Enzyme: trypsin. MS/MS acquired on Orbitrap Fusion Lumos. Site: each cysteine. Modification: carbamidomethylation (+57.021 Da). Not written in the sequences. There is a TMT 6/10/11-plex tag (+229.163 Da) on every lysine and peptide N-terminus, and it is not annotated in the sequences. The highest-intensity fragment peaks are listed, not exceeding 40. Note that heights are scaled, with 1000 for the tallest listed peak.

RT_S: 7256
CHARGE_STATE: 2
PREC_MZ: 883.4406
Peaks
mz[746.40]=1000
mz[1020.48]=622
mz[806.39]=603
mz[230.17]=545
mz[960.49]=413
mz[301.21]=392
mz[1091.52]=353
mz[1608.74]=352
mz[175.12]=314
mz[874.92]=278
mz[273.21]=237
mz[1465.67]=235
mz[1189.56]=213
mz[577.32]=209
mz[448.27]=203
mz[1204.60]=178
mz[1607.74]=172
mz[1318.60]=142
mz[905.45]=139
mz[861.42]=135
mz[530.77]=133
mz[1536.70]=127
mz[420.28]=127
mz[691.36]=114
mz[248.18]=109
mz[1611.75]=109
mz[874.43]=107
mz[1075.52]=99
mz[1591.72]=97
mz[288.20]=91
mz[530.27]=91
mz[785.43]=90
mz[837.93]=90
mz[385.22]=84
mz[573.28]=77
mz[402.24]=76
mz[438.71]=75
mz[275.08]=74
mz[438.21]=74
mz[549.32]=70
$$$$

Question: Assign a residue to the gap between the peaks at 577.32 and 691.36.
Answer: The observed gap, 114.04, agrees with the residue mass of asparagine (N), 114.04.

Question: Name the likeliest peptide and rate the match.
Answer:
* AFQ[Deamidated]NDVDALCNLR | very strong

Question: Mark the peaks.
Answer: y_1 at 175.12; tag ion at 230.17; a_1 at 273.21; CN internal at 275.08; y_2 at 288.20; b_1 at 301.21; y_3-17 at 385.22; y_3 at 402.24; a_2 at 420.28; b_2 at 448.27; a_3 at 549.32; b_3 at 577.32; b_4 at 691.36; y_6 at 746.40; b_5 at 806.39; y_7 at 861.42; prec-18^2 at 874.43; prec-17^2 at 874.92; b_6 at 905.45; y_8 at 960.49; b_7 at 1020.48; y_9 at 1075.52; b_8 at 1091.52; y_10 at 1189.56; b_9 at 1204.60; y_11 at 1318.60; y_12 at 1465.67

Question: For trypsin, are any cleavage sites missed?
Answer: Missed cleavages: none.

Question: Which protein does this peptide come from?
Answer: Propionyl-CoA carboxylase beta chain, mitochondrial (PCCB, A0ABI7ZH36), residues 352 to 364.

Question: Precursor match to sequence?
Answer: Theoretical m/z = 883.4407, thus error = -0.1 ppm.

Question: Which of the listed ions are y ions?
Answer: y1, y2, y3, y6, y7, y8, y9, y10, y11 and y12.